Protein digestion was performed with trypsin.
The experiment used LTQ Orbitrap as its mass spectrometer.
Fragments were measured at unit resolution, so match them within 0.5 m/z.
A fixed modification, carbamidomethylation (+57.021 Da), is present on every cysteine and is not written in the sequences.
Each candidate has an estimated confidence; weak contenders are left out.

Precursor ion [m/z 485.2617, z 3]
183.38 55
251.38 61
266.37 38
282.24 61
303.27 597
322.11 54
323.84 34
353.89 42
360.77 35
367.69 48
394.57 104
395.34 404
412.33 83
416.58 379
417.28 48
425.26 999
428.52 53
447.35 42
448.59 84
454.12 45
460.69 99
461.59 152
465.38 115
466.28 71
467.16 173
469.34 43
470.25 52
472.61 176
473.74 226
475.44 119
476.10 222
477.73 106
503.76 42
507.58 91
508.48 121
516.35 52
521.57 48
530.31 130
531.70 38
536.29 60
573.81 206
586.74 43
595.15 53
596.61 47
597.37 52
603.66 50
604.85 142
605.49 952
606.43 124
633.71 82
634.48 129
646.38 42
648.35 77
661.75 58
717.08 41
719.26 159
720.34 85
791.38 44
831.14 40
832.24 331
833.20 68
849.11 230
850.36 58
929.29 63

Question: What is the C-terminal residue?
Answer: It is arginine (R).

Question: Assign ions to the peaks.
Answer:
282.24 → y2
395.34 → y3
508.48 → y4
605.49 → y5
303.27 → y5^2
360.77 → y6^2
791.38 → y7
634.48 → y12^2
367.69 → b7^2
425.26 → b8^2
473.74 → b9^2
530.31 → b10^2
606.43 → y5 13C

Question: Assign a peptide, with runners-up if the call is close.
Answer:
  WGPNHAADPIITR(+6) - 99%

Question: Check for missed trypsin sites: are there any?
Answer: No, none.

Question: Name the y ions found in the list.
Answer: y2, y3, y4, y5, y6, y7 and y12.